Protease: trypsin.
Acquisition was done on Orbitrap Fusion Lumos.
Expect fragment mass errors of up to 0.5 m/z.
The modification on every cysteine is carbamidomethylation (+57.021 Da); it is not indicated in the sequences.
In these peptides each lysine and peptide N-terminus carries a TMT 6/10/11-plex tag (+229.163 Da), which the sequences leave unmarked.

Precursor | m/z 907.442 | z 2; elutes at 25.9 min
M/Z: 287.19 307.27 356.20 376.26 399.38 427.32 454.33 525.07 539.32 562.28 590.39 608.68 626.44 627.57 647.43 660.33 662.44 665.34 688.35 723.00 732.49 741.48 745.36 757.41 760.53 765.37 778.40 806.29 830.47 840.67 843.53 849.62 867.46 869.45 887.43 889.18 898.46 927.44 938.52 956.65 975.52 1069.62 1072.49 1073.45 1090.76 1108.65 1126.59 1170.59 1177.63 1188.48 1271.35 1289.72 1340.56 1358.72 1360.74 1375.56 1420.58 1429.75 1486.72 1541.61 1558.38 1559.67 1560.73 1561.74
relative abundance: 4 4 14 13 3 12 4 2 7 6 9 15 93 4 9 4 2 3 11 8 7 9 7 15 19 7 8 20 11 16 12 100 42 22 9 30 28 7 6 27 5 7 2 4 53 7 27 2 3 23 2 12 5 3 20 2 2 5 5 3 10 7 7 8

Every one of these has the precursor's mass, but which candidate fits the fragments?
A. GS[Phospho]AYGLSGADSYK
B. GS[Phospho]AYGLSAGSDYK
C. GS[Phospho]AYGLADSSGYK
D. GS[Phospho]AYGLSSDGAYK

GS[Phospho]AYGLSGADSYK, listed as A.

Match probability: 99%
Matched peaks: 376.26 is y1, 539.32 is y2, 626.44 is y3, 741.48 is y4, 869.45 is y6, 956.65 is y7, 1069.62 is y8, 1126.59 is y9, 1289.72 is y10, 1360.74 is y11, 287.19 is b1, 454.33 is b2, 688.35 is b4, 745.36 is b5, 1073.45 is b9, 1188.48 is b10, 938.52 is y7-H2O, 1108.65 is y9-H2O, 1429.75 is y12-H3PO4, 356.20 is b2-H3PO4, 427.32 is b3-H3PO4, 590.39 is b4-H3PO4, 647.43 is b5-H3PO4, 760.53 is b6-H3PO4, 927.44 is b7-H2O, 975.52 is b9-H3PO4, 1090.76 is b10-H3PO4, 1170.59 is b10-H2O, 1177.63 is b11-H3PO4, 1340.56 is b12-H3PO4, 1420.58 is b12-H2O, 660.33 is a4, 830.47 is a6, 898.46 is p-H2O²⁺, 627.57 is y3+i